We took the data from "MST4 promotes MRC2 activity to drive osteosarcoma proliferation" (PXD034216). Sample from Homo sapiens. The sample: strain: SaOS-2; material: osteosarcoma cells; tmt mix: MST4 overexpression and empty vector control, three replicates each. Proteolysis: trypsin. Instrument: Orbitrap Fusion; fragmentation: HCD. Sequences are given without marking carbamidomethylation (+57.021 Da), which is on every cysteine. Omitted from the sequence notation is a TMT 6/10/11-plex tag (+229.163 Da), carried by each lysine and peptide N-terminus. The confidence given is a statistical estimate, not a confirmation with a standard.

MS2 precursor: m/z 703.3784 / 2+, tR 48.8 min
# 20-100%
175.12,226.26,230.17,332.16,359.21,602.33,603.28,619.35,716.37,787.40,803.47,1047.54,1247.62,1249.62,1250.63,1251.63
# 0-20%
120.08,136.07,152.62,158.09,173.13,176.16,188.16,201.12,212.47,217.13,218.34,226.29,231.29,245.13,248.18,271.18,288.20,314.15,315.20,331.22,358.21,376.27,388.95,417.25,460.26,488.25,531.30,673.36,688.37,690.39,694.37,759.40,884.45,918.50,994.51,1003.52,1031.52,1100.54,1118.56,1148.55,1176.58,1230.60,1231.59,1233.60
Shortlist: {"EEDLAPFSLR": "very strong"}
Mods: only the fixed ones
Mass error: -2.1 ppm
Bond coverage: 9 of 9
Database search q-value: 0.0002
Organism: Homo sapiens
Neutral mass: 1404.742 Da
Order not shown by the fragments: none
Marked peaks: 120.08: immonium F; 158.09: y1-NH3; 173.13: internal SL-CO; 175.12: y1; 201.12: internal SL; 217.13: internal PF-CO; 230.17: whole tag; 245.13: internal PF; 271.18: y2-NH3; 288.20: y2; 314.15: internal PFS-H2O; 331.22: a1; 332.16: internal PFS; 358.21: y3-NH3; 359.21: b1; 460.26: a2; 488.25: b2; 602.33: y5-NH3; 603.28: b3; 619.35: y5; 673.36: y6-NH3; 688.37: a4; 690.39: y6; 694.37: precursor-H2O(2+); 716.37: b4; 759.40: a5; 787.40: b5; 803.47: y7; 884.45: b6; 918.50: y8; 1003.52: a7; 1031.52: b7; 1047.54: y9; 1100.54: b8-H2O; 1118.56: b8